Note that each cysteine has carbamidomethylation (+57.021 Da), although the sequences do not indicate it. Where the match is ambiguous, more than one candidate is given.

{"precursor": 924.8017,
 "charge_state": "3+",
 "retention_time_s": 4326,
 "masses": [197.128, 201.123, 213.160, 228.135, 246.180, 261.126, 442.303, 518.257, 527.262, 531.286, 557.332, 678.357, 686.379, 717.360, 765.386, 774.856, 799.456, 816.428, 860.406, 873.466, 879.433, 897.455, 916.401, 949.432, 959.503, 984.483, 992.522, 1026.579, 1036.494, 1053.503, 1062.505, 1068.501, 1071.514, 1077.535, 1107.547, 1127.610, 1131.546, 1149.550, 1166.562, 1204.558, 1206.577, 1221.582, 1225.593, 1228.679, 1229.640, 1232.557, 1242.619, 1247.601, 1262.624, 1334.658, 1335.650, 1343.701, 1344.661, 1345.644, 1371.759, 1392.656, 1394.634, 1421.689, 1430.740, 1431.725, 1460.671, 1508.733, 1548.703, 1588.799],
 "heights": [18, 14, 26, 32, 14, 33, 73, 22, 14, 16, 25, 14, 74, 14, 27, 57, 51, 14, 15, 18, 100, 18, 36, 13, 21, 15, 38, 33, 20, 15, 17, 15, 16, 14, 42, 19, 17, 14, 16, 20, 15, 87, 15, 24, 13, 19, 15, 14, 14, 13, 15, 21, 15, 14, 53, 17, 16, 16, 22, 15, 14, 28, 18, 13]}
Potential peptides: {"QGIHVQAYSSLGTSDTTNLLEDPVVK": "strong, 90%"}
Mods: none
Elemental formula: C120H194N32O43
Monoisotopic mass: 2771.3978 Da
Mass error: -5.2 ppm
Share of listed intensity explained: 36%
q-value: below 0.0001
Protein: NADP-dependent oxidoreductase domain-containing protein (100121124, A0A7M7H2X1)
Position in protein: 198-223
Organism: Nasonia vitripennis
Precursor neutral mass: 2771.383 Da
Stretches of unproven order: Q1-Y8, G12-T13, N18-L19, P23-V24, V25-K26
Peak identities:
246.180 → y2
442.303 → y4
557.332 → y5
686.379 → y6
799.456 → y7
1026.579 → y9
1127.610 → y10
1228.679 → y11
1343.701 → y12
1430.740 → y13
1588.799 → y15
897.455 → b8
984.483 → b9
1071.514 → b10
717.360 → b7-17
879.433 → b8-18
1053.503 → b10-18
527.262 → b10-18^2+

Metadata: Sample organism: Nasonia vitripennis. Protease used: trypsin. Tandem mass spectra were obtained on Q Exactive HF.